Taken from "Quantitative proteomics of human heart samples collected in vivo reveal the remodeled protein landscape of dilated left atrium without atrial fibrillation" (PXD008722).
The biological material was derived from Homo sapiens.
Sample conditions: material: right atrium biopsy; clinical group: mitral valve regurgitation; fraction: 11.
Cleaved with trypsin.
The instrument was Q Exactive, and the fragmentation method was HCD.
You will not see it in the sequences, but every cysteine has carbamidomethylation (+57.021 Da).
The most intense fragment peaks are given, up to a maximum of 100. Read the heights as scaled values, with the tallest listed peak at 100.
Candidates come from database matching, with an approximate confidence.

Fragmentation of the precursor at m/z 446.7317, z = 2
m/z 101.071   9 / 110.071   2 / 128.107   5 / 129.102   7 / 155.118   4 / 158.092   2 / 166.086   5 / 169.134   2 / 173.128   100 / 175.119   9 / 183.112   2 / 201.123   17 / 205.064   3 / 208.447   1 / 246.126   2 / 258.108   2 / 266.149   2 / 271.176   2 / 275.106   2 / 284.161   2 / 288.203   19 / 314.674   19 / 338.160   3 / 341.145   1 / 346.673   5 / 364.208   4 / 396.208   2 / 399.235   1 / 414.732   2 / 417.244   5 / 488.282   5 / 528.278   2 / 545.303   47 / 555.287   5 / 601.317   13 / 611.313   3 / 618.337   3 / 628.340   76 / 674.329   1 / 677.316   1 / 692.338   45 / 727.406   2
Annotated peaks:
y1	175.119
y2	288.203
y3	417.244
y4	488.282
y5	545.303
y6	692.338
y6++	346.673
y7++	396.208
b2	201.123
y1-NH3	158.092
y2-NH3	271.176
y3-H2O	399.235
y5-NH3	528.278
y6-CH4SO	628.340
y6-H2O	674.329
y6-CH4SO++	314.674
y6-NH3++	338.160
y7-CH4SO	727.406
y7-CH4SO++	364.208
b2-H2O	183.112
b3-CH4SO	284.161
a2	173.128
parent-CH4SO++	414.732
int. M[Oxidation]G	205.064
int. GAE	258.108
Sequence: TVM[Oxidation]GAELR
Confidence: 0.80
Close rivals: TVM[Oxidation]GAEIR (prob. 0.15)